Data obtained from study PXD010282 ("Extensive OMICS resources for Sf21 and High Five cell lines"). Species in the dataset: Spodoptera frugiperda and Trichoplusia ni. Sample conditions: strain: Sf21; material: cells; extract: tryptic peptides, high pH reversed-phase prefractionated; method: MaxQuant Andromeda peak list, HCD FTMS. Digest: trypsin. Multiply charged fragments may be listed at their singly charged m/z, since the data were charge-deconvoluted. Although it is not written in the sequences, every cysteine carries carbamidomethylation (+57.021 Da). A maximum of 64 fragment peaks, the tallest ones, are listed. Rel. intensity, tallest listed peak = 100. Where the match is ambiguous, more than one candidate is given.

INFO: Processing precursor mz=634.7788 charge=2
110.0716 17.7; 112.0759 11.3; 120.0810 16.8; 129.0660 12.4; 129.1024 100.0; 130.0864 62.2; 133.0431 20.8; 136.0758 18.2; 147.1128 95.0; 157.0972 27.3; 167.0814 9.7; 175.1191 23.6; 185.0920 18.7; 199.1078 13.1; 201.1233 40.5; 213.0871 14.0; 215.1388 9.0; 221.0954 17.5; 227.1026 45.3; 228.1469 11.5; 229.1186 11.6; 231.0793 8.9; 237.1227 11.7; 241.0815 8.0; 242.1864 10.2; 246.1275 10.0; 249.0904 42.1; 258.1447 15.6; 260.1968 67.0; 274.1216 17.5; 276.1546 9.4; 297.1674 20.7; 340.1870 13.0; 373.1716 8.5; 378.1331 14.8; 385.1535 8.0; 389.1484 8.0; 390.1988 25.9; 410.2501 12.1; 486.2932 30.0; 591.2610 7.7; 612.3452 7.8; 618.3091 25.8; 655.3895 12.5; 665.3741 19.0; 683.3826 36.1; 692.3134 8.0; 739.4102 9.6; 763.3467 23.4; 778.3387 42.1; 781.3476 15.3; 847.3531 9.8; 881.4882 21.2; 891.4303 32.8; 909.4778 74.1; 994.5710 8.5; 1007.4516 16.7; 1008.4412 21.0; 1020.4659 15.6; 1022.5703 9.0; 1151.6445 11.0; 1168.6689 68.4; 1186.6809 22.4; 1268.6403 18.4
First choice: M[Oxidation]TELCLDNEK
Confidence: very high
Share of listed intensity explained: 38%
Backbone bonds with an ion: 7 of 9
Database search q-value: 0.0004
Neutral mass: 1267.543 Da
Stretches of unproven order: M1-T2, L6-D7
Fragment assignments:
y1-H2O+	129.1024
y1-NH3+	130.0864
immonium C(cam)	133.0431
y1+	147.1128
b2-CH4SO+	185.0920
a2+	221.0954
b2-H2O+	231.0793
b2+	249.0904
y2-H2O+	258.1447
y2+	276.1546
y3-NH3+	373.1716
b3+	378.1331
internal CLD	389.1484
y3+	390.1988
y5+	618.3091
y6+	778.3387
y7+	891.4303
y8+	1020.4659